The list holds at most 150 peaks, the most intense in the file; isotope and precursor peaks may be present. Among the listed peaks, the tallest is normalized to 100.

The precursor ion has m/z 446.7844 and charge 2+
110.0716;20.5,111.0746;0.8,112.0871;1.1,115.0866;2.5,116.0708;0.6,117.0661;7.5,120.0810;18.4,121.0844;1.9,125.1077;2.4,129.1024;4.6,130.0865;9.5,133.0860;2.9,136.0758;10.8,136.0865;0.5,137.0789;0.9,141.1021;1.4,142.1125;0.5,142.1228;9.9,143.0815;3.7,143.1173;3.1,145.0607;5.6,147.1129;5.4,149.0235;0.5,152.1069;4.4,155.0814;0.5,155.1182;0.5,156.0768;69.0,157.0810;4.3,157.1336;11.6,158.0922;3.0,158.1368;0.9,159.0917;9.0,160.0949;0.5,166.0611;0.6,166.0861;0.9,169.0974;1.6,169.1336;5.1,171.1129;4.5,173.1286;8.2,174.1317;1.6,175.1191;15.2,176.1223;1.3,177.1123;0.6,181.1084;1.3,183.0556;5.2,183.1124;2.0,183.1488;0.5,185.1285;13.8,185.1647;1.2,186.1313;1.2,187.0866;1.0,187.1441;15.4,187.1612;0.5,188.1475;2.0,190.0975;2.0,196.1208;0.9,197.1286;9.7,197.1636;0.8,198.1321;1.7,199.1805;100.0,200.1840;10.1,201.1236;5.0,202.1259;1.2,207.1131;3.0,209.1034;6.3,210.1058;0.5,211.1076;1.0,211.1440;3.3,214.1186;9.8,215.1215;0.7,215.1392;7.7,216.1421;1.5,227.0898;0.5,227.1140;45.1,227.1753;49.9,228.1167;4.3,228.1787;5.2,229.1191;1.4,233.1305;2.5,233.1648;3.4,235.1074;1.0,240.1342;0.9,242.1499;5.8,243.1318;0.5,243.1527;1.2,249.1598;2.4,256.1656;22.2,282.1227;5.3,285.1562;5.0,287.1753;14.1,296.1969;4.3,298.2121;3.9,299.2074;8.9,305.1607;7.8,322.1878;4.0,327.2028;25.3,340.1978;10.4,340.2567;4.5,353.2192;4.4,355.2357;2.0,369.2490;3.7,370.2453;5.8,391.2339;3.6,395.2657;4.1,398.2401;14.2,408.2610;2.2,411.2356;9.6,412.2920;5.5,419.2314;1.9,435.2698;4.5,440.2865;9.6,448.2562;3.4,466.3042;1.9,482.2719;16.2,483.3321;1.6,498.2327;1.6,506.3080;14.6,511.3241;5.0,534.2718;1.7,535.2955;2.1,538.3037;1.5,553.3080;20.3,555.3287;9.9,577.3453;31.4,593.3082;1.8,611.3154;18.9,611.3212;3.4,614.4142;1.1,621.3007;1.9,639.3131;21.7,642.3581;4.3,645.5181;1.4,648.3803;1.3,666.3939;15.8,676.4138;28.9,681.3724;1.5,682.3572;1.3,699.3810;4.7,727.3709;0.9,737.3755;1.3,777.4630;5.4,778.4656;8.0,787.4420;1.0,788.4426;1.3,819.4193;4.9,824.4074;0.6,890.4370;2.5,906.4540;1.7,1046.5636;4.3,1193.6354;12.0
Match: LLLAAALAH (firm, 99%)
Chemical formula: C42H73N11O10
Calculated mass: 891.5542 Da
Precursor error: +0.1 ppm
Share of listed intensity explained: 45%
Bonds covered: 7 of 8
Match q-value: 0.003
Neutral mass: 891.554 Da
Peptide ends: one end was not made by the enzyme
Annotated peaks: 110.0716 is immonium H | 111.0746 is immonium H isotope | 156.0768 is y1 | 157.0810 is y1 isotope | 199.1805 is a2 | 200.1840 is a2 isotope | 209.1034 is y2-H2O | 210.1058 is y2-H2O isotope | 214.1186 is int. AAA | 215.1215 is int. AAA isotope | 227.1140 is y2 | 227.1753 is b2 | 228.1167 is y2 isotope | 228.1787 is b2 isotope | 229.1191 is y2 2nd isotope | 256.1656 is int. LAA | 298.2121 is int. LLA | 322.1878 is y3-H2O | 327.2028 is int. LAAA | 340.1978 is y3 | 340.2567 is b3 | 369.2490 is int. LLAA | 411.2356 is y4 | 482.2719 is y5 | 553.3080 is y6 | 666.3939 is y7

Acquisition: The study's record names Spodoptera frugiperda and Trichoplusia ni. Sample details: strain: Sf21; material: cells; extract: tryptic peptides, high pH reversed-phase prefractionated; method: MaxQuant Andromeda peak list, HCD FTMS. The proteins were cleaved with trypsin. The software merged each recognised isotope cluster into one peak at charge 1.